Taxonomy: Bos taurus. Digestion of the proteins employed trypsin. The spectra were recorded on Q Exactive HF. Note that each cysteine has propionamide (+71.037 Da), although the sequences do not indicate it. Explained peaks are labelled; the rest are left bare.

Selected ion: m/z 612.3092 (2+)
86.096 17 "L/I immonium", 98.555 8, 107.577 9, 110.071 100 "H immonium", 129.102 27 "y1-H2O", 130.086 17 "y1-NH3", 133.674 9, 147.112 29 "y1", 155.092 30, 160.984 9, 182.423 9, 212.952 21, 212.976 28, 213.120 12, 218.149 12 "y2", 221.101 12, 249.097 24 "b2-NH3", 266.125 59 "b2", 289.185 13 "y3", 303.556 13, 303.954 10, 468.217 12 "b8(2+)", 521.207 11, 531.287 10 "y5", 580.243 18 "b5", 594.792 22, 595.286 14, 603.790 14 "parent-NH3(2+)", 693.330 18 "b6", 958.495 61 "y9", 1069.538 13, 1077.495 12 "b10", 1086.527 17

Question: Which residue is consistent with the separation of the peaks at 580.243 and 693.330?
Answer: The spacing of 113.087 matches leucine or isoleucine (L/I), whose residue mass is 113.084.

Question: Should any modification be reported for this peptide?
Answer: No, none.

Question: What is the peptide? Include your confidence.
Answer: HQAENINQAAK (99%)

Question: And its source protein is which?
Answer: B-cell receptor-associated protein 29 (BCAP29, Q32KL9), residues 139 to 149.

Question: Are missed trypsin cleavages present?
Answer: Zero missed sites.

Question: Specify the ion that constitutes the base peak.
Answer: m/z 110.071 = H immonium; the immonium ion of histidine.

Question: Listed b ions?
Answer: b2, b5, b6, b8 and b10.